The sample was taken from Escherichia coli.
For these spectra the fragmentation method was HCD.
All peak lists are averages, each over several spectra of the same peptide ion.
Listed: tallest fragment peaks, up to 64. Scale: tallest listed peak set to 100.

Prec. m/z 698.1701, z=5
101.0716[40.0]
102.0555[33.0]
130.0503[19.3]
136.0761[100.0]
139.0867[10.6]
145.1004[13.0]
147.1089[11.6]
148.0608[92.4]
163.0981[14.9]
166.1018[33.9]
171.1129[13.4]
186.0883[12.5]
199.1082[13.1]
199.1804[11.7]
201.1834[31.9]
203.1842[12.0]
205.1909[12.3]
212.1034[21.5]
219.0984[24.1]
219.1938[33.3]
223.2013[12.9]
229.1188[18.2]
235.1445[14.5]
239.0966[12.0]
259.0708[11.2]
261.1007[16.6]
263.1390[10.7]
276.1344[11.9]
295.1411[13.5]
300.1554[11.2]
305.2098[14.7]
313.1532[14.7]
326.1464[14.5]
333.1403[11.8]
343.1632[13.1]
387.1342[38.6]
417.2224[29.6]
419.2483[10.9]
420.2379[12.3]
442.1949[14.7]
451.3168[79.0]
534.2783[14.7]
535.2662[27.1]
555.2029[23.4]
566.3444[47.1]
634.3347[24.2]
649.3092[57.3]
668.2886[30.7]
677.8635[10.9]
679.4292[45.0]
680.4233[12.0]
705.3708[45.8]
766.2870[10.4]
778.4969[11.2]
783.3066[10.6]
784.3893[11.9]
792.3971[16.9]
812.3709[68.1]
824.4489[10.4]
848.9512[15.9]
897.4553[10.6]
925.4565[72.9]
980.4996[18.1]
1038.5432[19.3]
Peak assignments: 101.0716 -> immonium Q, 102.0555 -> immonium E, 136.0761 -> immonium Y, 295.1411 -> internal NPT-H2O, 300.1554 -> internal LDA, 305.2098 -> tag ion, 313.1532 -> internal NPT, 343.1632 -> internal NEV, 442.1949 -> internal PTNE, 451.3168 -> y1, 534.2783 -> b2, 566.3444 -> y2, 649.3092 -> b3, 679.4292 -> y3, 680.4233 -> y3 13C, 778.4969 -> y4, 812.3709 -> b4, 897.4553 -> a5, 925.4565 -> b5, 1038.5432 -> b6
Putative peptide: (itraq8)-NDDYLILDAVNNQVYVNPTNEVIDK(itraq8)
Confidence: high, 90%
Next best: n/a
Modifications: an iTRAQ 8-plex tag on the N-terminus and an iTRAQ 8-plex tag on K25 | Formula: C140[13C]14H244N38[15N]2O51 | Calculated monoisotopic mass: 3485.8140 Da | Bonds covered: 9 of 24 | Species: Escherichia coli